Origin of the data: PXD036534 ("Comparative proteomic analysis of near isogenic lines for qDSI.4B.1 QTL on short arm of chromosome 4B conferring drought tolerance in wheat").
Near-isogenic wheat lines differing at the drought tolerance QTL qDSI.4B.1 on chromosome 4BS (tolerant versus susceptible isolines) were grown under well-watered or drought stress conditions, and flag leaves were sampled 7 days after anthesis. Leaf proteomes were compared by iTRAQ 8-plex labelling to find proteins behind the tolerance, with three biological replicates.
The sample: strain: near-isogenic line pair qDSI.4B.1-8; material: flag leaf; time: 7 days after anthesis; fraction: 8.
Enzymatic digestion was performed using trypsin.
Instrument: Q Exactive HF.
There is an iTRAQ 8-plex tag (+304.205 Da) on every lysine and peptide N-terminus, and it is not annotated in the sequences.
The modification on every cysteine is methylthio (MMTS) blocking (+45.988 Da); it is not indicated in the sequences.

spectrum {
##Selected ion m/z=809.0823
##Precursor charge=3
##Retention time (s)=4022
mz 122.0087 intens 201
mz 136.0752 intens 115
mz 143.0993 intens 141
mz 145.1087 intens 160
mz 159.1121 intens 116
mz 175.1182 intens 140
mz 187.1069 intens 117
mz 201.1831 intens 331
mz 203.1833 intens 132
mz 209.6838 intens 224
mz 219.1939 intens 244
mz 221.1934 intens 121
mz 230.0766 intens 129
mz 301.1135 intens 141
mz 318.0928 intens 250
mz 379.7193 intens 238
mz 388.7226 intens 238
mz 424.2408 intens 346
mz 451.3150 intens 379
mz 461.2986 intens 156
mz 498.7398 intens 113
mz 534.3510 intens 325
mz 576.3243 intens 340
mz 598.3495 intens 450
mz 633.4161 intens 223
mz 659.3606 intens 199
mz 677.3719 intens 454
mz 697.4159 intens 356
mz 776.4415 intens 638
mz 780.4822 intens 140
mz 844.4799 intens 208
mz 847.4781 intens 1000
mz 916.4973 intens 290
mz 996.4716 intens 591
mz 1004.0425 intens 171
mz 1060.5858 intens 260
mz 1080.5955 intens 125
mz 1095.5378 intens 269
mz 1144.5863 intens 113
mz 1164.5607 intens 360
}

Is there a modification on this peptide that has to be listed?
Modified: yes (oxidation on M16).

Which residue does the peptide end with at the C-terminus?
The residue is lysine (K).

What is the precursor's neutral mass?
From (m/z − 1.00728) × 3 we get 2424.225 Da.

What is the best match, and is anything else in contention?
GVDTVACVSVNDAFVM(ox)K
P(correct): 0.99

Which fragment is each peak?
int VS-CO 159.1121
int VS 187.1069
int ND 230.0766
int NDA 301.1135
y1 451.3150
b2 461.2986
y2-CH4SO 534.3510
b3 576.3243
y2 598.3495
y3-CH4SO 633.4161
b4-H2O 659.3606
b4 677.3719
y3 697.4159
b5 776.4415
y4-CH4SO 780.4822
y4 844.4799
b6 847.4781
b7 996.4716
y7-CH4SO 1080.5955
b8 1095.5378
y7 1144.5863
b9-H2O 1164.5607

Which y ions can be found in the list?
y1, y2, y3, y4 and y7.

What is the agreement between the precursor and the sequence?
Theoretical m/z 809.0844; mass error -2.5 ppm.